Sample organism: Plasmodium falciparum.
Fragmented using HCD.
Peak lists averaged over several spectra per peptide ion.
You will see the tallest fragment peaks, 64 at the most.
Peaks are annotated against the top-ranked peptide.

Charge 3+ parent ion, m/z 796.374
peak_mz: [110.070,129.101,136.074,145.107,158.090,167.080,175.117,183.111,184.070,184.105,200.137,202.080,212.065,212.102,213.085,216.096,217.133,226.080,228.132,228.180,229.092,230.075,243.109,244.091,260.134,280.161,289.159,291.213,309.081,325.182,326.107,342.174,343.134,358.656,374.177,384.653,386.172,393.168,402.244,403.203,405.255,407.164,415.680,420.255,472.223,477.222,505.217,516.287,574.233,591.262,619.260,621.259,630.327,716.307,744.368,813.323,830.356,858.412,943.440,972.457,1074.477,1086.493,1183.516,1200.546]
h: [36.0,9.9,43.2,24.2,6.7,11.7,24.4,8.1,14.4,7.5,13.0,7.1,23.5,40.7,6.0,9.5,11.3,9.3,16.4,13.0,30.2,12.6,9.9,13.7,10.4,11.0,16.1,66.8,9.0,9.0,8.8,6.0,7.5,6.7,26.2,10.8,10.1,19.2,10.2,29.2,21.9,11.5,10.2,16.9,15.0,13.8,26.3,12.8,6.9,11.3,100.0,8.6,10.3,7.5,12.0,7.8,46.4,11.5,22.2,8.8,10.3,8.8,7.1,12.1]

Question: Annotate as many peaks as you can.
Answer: y1 = 175.117 | y2 = 289.159 | y3 = 403.203 | y4 = 516.287 | y5 = 630.327 | y6 = 744.368 | y7 = 858.412 | y8 = 972.457 | y9 = 1086.493 | y10 = 1200.546 | b1 = 260.134 | b2 = 374.177 | b3 = 505.217 | b4 = 619.260 | b5 = 716.307 | b6 = 830.356 | b7 = 943.440 | b8 = 1074.477 | y1-17 = 158.090 | y3-17 = 386.172 | y10-17 = 1183.516 | b6-17 = 813.323 | a3 = 477.222 | a4 = 591.262 | internal NP-28 = 184.105 | internal NI-28 = 200.137 | internal NP = 212.102 | internal NI = 228.132 | internal NN = 229.092 | internal PNI = 325.182 | internal LNN = 342.174 | internal NNN = 343.134 | intact tag = 145.107

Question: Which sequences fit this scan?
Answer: (+144.10)-DNMNPNIMLNNNNNNINNR
Assignment confidence: 99%

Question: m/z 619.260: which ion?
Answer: The peak at m/z 619.260 belongs to b4, i.e. the first 4 residues (DNMN), charge 1+.

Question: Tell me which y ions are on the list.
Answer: y1, y2, y3, y4, y5, y6, y7, y8, y9 and y10.

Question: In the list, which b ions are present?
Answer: b1, b2, b3, b4, b5, b6, b7 and b8.